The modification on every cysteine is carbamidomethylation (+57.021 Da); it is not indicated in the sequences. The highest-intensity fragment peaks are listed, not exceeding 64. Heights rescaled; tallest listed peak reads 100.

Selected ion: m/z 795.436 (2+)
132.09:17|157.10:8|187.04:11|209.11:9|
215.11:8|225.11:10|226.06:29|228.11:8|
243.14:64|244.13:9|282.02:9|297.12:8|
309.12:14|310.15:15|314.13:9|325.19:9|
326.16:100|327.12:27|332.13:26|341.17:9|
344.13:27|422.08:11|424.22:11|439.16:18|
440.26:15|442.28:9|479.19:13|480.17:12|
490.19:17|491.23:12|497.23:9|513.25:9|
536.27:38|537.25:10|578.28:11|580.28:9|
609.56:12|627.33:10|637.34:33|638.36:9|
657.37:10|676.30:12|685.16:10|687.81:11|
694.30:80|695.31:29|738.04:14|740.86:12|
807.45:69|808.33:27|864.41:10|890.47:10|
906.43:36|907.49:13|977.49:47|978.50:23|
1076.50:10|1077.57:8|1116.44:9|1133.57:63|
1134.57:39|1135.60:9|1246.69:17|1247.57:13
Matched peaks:
| m/z | ion |
|---|---|
| 332.13 | y3 |
| 479.19 | y4 |
| 536.27 | y5 |
| 637.34 | y6 |
| 694.30 | y7 |
| 807.45 | y8 |
| 906.43 | y9 |
| 977.49 | y10 |
| 1076.50 | y11 |
| 1133.57 | y12 |
| 1246.69 | y13 |
| 243.14 | b2 |
| 344.13 | b3 |
| 314.13 | y3-18 |
| 676.30 | y7-18 |
| 225.11 | b2-18 |
| 226.06 | b2-17 |
| 326.16 | b3-18 |
| 439.16 | b4-18 |
| 497.23 | b5-17 |
| 215.11 | a2 |
| 537.25 | y5 isotope |
| 638.36 | y6 isotope |
| 695.31 | y7 isotope |
| 808.33 | y8 isotope |
| 907.49 | y9 isotope |
| 978.50 | y10 isotope |
| 1077.57 | y11 isotope |
| 1134.57 | y12 isotope |
| 1247.57 | y13 isotope |
Proposed sequence: NQTIGVAVIGTGFGQK
Reliability: very strong
Could also be: none
Molecular formula: C70H116N20O22
Backbone bonds with an ion: 12 of 15
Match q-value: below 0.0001
Organism: Trichodesmium erythraeum
Observed mass: 1588.857 Da
Residues the ladder does not order: N1-Q2, G14-K16

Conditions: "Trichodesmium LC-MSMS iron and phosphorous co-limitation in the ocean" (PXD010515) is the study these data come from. Source species: Trichodesmium erythraeum IMS101. Recorded for this sample: strain: IMS101. The digestion used trypsin. Recorded on Orbitrap Fusion. Fragment m/z values are accurate only to about 0.5.